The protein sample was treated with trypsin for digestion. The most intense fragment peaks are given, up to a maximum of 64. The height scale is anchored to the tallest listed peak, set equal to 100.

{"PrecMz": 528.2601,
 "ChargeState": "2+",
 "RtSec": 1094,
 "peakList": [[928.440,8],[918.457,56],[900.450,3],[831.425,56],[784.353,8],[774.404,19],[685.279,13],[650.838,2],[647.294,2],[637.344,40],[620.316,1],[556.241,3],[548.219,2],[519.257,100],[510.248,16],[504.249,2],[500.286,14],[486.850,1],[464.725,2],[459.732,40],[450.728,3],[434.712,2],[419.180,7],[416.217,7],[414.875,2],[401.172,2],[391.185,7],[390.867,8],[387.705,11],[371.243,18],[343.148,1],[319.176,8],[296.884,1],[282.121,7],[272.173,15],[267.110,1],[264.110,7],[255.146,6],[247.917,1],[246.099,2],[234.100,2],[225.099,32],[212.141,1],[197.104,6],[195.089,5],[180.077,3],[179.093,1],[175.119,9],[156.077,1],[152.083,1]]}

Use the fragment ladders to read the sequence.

A neutral mass of 1054.506 Da follows from the precursor at m/z 528.2601 with charge 2+.

y ions in order from the C-terminus, measured from water plus a proton (19.018):
y1 175.119: +156.101 = R
y2 272.173: +97.054 = P
y3 371.243: +99.070 = V
y4 500.286: +129.043 = E
y5 637.344: +137.058 = H
y6 774.404: +137.060 = H
y7 831.425: +57.021 = G
y8 918.457: +87.032 = S
Delta mass, final y ion to intact peptide (MH+): 137.06 = H

Starting from a proton (1.007), the b series reads from the N-terminus:
b2 225.099: +224.092 = a gap that may be H + S (this step gives no order)
b3 282.121: +57.022 = G
b4 419.180: +137.059 = H
b5 556.241: +137.061 = H
b6 685.279: +129.038 = E
b7 784.353: +99.074 = V
Last b ion to whole peptide (MH+, less water): 253.15 = a gap that may be P + R (this step gives no order)

The sequence assigned to this spectrum is HSGHHEVPR, and its computed mass is 1054.506 Da.

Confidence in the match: 99%
Identified fragments:
parent-H2O++ 519.257
y8 918.457
y7 831.425
y5 637.344
y8++ 459.732
b2 225.099
y6 774.404
y3 371.243
y2 272.173
y4 500.286
b6 685.279
y6++ 387.705
y1 175.119
y5++ 319.176
b7 784.353
b4 419.180
a4 391.185
b3 282.121
b3-H2O 264.110
y7++ 416.217
a2 197.104
y2-NH3 255.146
int(GH) 195.089
y8-H2O 900.450
b5 556.241
y8-H2O++ 450.728
b4-H2O 401.172
b6++ 343.148
y5-NH3 620.316
int(HE) 267.110